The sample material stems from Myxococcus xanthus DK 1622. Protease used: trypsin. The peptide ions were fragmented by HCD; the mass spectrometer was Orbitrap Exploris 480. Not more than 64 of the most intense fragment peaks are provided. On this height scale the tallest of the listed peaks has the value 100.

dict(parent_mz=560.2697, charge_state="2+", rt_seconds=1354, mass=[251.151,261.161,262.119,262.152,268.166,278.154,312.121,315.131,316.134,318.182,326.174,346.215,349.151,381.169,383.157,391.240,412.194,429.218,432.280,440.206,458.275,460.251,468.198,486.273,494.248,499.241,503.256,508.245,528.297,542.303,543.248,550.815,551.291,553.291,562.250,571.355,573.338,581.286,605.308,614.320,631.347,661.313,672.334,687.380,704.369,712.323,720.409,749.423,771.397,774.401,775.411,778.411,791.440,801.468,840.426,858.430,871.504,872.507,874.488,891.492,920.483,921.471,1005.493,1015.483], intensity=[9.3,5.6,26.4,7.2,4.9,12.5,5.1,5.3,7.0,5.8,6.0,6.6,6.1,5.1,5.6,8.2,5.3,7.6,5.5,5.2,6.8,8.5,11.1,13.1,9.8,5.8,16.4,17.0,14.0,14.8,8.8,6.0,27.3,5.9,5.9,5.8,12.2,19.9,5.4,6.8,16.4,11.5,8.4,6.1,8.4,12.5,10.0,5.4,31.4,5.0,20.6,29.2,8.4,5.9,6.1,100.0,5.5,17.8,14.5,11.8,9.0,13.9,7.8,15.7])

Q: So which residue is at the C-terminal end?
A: Lysine, i.e. K.

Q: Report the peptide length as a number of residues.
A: Length: 9 residues.

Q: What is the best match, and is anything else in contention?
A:
#1 NFSGWHLMK (high)

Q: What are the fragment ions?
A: {"262.119": "b2", "278.154": "y2", "349.151": "b3", "381.169": "int GWH", "391.240": "y3", "468.198": "int SGWH", "494.248": "y8-H2O²⁺", "503.256": "y8²⁺", "528.297": "y4", "771.397": "y6", "840.426": "y7-H2O", "858.430": "y7", "1005.493": "y8"}

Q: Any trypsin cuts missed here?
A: Count: 0.

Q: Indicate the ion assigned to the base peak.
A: m/z 858.430 represents y7, namely the last 7 residues (SGWHLMK), charge 1+.